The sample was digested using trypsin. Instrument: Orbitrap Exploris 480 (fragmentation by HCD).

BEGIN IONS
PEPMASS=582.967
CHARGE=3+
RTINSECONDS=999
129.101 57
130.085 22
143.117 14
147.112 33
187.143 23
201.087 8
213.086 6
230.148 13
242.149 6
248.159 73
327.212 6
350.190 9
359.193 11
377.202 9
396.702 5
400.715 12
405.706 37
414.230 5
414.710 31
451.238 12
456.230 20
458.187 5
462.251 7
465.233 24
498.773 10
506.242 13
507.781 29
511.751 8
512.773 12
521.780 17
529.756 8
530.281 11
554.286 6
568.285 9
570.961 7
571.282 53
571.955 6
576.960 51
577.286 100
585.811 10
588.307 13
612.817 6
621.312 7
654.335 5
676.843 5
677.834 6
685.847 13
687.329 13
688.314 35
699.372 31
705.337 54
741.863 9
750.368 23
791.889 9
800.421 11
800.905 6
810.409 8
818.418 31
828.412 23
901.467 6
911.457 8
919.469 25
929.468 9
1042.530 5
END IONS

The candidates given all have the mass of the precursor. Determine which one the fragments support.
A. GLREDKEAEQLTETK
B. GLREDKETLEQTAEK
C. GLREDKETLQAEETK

Answer: C

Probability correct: 99%
Annotated peaks:
y1-H2O+	129.101
y1-NH3+	130.085
a2+	143.117
y1+	147.112
AE internal	201.087
y2-H2O+	230.148
LQ internal	242.149
y2+	248.159
b3+	327.212
b6++	350.190
y3-H2O+	359.193
y3+	377.202
y7-H2O++	400.715
b7-H2O++	405.706
TLQA internal	414.230
b7++	414.710
y8-H2O++	451.238
b8-H2O++	456.230
QAEE internal	458.187
b8++	465.233
y4+	506.242
b9-H2O++	512.773
b9++	521.780
b5+	571.282
p-H2O+++	576.960
y5+	577.286
b10++	585.811
b11-NH3++	612.817
b12-H2O++	676.843
b12++	685.847
y6-H2O+	687.329
y6-NH3+	688.314
b6+	699.372
y6+	705.337
b13-NH3++	741.863
b13++	750.368
b14-H2O++	791.889
y7-H2O+	800.421
b14++	800.905
b7-H2O+	810.409
y7+	818.418
b7+	828.412
y8-H2O+	901.467
b8-H2O+	911.457
y8+	919.469
b8+	929.468